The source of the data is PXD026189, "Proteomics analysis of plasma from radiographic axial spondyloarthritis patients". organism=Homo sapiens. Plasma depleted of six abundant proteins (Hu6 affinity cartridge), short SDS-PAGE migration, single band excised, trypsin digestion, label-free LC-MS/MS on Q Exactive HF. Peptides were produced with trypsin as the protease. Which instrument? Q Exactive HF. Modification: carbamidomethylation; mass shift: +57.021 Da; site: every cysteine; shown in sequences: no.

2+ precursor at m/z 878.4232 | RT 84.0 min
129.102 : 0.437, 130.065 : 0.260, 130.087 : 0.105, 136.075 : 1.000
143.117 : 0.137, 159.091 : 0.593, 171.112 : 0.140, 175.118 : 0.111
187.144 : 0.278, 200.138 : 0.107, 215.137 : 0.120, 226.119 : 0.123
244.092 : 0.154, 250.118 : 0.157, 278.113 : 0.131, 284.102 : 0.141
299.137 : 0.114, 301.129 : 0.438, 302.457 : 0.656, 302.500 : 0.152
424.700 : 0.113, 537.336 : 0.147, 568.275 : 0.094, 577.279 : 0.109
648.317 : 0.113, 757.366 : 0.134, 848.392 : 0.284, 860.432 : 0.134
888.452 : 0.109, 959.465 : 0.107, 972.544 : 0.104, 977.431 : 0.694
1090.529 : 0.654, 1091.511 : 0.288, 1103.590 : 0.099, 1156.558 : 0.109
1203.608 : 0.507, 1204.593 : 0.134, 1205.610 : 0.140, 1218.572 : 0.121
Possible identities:
- HYYIAAEEIIWNYA - near certain, 99%
Modifications: none
Matched intensity: 53%
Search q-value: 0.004
Measured neutral mass: 1754.832 Da
Termini: one end was not made by the enzyme
Order not shown by the fragments: H1-Y2, Y3-I4, A6-E7, W11-A14
Fragment matches: {"301.13": "b2", "577.28": "b4", "648.32": "b5", "848.39": "b7", "424.70": "b7^2", "977.43": "b8", "1090.53": "b9", "1203.61": "b10", "1091.51": "y9-NH3", "250.12": "internal NY-CO", "278.11": "internal NY", "136.08": "immonium Y", "159.09": "immonium W"}